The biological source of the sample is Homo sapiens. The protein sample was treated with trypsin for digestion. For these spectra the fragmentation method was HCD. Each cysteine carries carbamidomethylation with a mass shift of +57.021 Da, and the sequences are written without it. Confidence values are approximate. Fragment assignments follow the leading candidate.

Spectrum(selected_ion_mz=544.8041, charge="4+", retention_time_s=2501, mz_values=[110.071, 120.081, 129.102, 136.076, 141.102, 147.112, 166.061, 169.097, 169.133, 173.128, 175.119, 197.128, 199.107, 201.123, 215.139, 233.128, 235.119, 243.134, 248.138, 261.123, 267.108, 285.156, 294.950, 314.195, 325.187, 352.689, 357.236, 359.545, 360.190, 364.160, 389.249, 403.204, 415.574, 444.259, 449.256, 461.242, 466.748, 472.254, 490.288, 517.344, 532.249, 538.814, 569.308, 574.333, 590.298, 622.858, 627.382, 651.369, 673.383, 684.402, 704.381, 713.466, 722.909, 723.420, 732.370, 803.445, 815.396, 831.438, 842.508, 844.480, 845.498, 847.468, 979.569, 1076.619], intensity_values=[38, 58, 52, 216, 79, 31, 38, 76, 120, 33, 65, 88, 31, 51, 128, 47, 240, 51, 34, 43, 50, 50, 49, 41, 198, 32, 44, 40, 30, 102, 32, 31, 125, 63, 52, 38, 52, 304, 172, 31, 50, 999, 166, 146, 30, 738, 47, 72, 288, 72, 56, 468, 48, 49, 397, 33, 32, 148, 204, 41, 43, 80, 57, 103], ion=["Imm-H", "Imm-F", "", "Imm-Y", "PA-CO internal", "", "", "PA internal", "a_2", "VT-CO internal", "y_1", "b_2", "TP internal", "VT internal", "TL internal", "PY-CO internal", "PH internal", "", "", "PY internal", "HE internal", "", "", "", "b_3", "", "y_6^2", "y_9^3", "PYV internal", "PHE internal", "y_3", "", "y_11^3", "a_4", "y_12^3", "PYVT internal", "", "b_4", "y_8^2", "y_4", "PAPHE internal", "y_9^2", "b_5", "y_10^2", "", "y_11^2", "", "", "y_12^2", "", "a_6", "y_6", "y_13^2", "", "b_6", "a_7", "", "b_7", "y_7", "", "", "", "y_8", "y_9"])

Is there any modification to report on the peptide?
No, there is none to report.

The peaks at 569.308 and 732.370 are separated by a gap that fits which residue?
The gap amounts to 163.062; the matching residue is tyrosine (Y) at residue mass 163.063.

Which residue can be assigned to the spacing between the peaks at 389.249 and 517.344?
The step is 128.095; lysine (K) has residue mass 128.095 and matches it.

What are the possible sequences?
PVQFPYVTPAPHEPVKTLR
Estimated confidence: very strong

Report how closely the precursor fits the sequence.
Compared with the calculated m/z (544.8033), the error amounts to +1.5 ppm.

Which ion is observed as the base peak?
The identity of the m/z 538.814 peak is y_9^2: the last 9 residues (PHEPVKTLR), charge 2+.

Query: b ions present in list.
b2, b3, b4, b5, b6 and b7.